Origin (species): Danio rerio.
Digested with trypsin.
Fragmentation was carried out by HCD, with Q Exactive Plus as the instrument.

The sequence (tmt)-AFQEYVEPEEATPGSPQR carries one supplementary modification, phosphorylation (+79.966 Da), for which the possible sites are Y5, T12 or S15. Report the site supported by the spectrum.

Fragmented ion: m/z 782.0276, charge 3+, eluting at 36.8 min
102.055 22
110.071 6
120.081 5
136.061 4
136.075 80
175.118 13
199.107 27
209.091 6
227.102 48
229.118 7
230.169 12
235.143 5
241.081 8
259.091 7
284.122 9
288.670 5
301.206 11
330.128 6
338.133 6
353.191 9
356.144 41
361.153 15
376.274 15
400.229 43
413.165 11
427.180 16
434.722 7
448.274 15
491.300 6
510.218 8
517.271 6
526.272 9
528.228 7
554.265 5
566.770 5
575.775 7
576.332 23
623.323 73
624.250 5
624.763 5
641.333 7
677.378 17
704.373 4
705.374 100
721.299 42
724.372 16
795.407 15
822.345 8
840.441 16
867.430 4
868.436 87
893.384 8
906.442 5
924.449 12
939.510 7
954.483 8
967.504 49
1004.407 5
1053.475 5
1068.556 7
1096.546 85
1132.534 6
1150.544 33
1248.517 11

There is a fit between y_6++ at 361.153, y_5+ at 624.250 and y_6+ at 721.299 and S15, and none between y_6++ at 361.153, y_5+ at 624.250 and y_6+ at 721.299 and T12. Putting the modification on S15 matches b_5+ at 868.436, b_6+ at 967.504 and b_7+ at 1096.546; putting it on Y5 does not. Assigned site S15: (tmt)-AFQEYVEPEEATPGS(ph)PQR.

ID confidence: secure
Marked peaks:
m/z 175.118: y_1+
m/z 400.229: y_3+
m/z 624.250: y_5+
m/z 721.299: y_6+
m/z 361.153: y_6++
m/z 822.345: y_7+
m/z 893.384: y_8+
m/z 1248.517: y_11+
m/z 624.763: y_11++
m/z 301.206: b_1+
m/z 448.274: b_2+
m/z 576.332: b_3+
m/z 705.374: b_4+
m/z 868.436: b_5+
m/z 967.504: b_6+
m/z 1096.546: b_7+
m/z 526.272: y_5-H3PO4+
m/z 623.323: y_6-H3PO4+
m/z 724.372: y_7-H3PO4+
m/z 795.407: y_8-H3PO4+
m/z 924.449: y_9-H3PO4+
m/z 1004.407: y_9-H2O+
m/z 1150.544: y_11-H3PO4+
m/z 575.775: y_11-H3PO4++
m/z 677.378: a_4+
m/z 840.441: a_5+
m/z 939.510: a_6+
m/z 1068.556: a_7+
m/z 199.107: internal TP
m/z 209.091: internal EP-H2O
m/z 227.102: internal EP
m/z 229.118: internal VE
m/z 241.081: internal EE-H2O
m/z 259.091: internal EE
m/z 330.128: internal EEA
m/z 338.133: internal EPE-H2O
m/z 356.144: internal EPE
m/z 427.180: internal PEEA
m/z 528.228: internal PEEAT
m/z 102.055: imm E
m/z 120.081: imm F
m/z 136.075: imm Y
m/z 230.169: whole tag